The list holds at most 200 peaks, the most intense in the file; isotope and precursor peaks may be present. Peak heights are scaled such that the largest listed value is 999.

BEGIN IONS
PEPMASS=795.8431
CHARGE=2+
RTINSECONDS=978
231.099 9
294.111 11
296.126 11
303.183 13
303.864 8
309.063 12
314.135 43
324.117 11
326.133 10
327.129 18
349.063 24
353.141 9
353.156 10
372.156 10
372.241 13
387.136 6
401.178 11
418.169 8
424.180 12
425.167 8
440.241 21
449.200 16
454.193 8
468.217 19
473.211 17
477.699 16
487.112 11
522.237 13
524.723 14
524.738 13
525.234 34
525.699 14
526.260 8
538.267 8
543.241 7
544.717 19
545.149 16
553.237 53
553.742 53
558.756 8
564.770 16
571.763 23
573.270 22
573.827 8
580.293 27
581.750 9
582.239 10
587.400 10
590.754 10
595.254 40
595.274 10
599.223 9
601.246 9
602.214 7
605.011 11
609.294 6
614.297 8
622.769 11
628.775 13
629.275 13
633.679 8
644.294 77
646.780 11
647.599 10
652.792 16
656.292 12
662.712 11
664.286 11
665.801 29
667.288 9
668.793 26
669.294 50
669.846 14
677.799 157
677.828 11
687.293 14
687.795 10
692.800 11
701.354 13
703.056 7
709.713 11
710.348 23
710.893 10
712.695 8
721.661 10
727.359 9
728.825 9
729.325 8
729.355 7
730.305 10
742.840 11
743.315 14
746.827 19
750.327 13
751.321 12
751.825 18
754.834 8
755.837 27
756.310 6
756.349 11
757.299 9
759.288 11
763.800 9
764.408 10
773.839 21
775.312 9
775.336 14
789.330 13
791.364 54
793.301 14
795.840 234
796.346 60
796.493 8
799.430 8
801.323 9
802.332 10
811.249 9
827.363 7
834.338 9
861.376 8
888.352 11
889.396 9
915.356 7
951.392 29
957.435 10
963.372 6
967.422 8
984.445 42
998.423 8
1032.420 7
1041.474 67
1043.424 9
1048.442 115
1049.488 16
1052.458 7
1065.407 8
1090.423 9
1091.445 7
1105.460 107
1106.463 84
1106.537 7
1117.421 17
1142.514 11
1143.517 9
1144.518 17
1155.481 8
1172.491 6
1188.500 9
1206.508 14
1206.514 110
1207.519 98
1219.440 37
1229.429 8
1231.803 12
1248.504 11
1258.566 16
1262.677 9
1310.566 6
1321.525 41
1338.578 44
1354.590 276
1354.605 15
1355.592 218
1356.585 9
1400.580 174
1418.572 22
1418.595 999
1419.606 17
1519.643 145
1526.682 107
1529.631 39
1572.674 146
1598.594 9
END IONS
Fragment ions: 1418.595 -> y12; 1354.590 -> y12-CH4SO; 795.840 -> prec++; 1355.592 -> y12-CH4SO iso1; 1400.580 -> y12-H2O; 1519.643 -> y13; 1048.442 -> y8; 1206.514 -> y10; 1105.460 -> y9; 1207.519 -> y10 iso1; 1106.463 -> y9 iso1; 644.294 -> y5; 1041.474 -> y9-CH4SO; 796.346 -> prec++ iso1; 791.364 -> y6; 553.742 -> y9++ iso1; 553.237 -> y9++; 314.135 -> int(TPD); 984.445 -> y8-CH4SO; 1321.525 -> y11; 595.254 -> y10-NH3++; 525.234 -> b6-H2O; 951.392 -> y7; 580.293 -> y5-CH4SO; 440.241 -> y3; 468.217 -> b5-H2O; 544.717 -> y9-NH3++; 751.825 -> y13-H2O++ iso1; 1419.606 -> y12 iso1; 524.723 -> y8++; 303.183 -> y2; 751.321 -> y13-H2O++; 1142.514 -> y10-CH4SO; 296.126 -> int(TPD-H2O); 1356.585 -> y12-CH4SO iso2; 727.359 -> y6-CH4SO; 1143.517 -> y10-CH4SO iso1; 1188.500 -> y10-H2O; 543.241 -> b6
Proposed peptides:
  ATPDTGPC[Carbamidomethyl]FGM[Oxidation]HQR: very high
Precursor mass error: +0.1 ppm
Cleavages seen: 11 of 13
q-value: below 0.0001
Protein match: Protein AMBP (LOC116035099, A0A8C9X698)
Location: 235-248

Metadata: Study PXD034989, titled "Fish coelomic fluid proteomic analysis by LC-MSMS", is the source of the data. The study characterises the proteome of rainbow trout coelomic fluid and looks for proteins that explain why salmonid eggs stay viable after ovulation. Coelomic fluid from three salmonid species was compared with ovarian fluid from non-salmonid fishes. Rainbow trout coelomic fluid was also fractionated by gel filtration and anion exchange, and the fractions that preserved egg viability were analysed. The protease here was trypsin. Instrument of acquisition: timsTOF Pro.